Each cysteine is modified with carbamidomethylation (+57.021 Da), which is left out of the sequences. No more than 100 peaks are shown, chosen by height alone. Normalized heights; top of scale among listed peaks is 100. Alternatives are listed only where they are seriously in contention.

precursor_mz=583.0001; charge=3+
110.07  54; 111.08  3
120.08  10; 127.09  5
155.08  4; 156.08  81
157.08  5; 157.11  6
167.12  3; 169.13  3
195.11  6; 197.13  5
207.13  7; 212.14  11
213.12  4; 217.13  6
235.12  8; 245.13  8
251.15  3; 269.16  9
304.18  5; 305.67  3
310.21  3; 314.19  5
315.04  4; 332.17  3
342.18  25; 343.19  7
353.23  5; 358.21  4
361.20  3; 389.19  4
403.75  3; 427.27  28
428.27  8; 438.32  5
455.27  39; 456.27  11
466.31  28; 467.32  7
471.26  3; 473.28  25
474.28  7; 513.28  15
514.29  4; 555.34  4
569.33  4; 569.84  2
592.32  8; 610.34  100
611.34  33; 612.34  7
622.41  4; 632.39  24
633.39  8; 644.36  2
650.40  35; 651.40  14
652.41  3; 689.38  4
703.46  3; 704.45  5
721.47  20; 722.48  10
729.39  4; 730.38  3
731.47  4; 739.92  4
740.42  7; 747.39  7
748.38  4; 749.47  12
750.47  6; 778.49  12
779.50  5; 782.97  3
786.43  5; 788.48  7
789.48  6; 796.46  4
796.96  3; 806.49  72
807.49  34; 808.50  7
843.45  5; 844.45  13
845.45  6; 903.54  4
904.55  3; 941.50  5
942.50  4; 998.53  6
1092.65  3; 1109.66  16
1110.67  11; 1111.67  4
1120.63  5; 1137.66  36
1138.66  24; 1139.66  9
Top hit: RPVLPSVGPPHPPFLH
P(correct): 99%
Formula: C84H127N23O18 | Theoretical neutral mass: 1745.9729 Da | Mass error: +3.2 ppm | Intensity explained: 86% | Protein match: Coiled-coil domain-containing protein 120 (CCDC120, Q96HB5) | Residues: 576-591 | Protein's organism: Homo sapiens | Observed mass: 1745.978 Da
Peaks accounted for:
110.07	imm H
111.08	imm H iso1
120.08	imm F
127.09	int. GP-CO
155.08	int. GP
156.08	y1
157.08	y1 iso1
167.12	int. PP-CO
169.13	int. PV-CO
195.11	int. PP
197.13	int. PV
207.13	int. PH-CO
217.13	int. PF-CO
235.12	int. PH
245.13	int. PF
251.15	y2-H2O
269.16	y2
305.67	y5++
310.21	int. PVL
332.17	int. PPH
342.18	int. PPF
343.19	int. PPF iso1
353.23	b3
358.21	int. PFL
389.19	int. GPPH
403.75	b8++
438.32	a4
455.27	int. PPFL
456.27	int. PPFL iso1
466.31	b4
467.32	b4 iso1
471.26	y8++
513.28	y4
514.29	y4 iso1
569.33	b11++
569.84	b11++ iso1
610.34	y5
611.34	y5 iso1
612.34	y5 iso2
622.41	a6
632.39	b6-H2O
633.39	b6-H2O iso1
650.40	b6
651.40	b6 iso1
652.41	b6 iso2
689.38	int. PHPPFL
721.47	a7
722.48	a7 iso1
739.92	b14++
740.42	b14++ iso1
747.39	y6
749.47	b7
750.47	b7 iso1
778.49	a8
779.50	a8 iso1
788.48	b8-H2O
789.48	b8-H2O iso1
796.46	b15++
796.96	b15++ iso1
806.49	b8
807.49	b8 iso1
808.50	b8 iso2
844.45	y7
845.45	y7 iso1
903.54	b9
904.55	b9 iso1
941.50	y8
942.50	y8 iso1
998.53	y9
1109.66	a11
1110.67	a11 iso1
1111.67	a11 iso2
1120.63	b11-NH3
1137.66	b11
1138.66	b11 iso1
1139.66	b11 iso2

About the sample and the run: The sample was obtained from Homo sapiens. The experiment used HCD for fragmentation.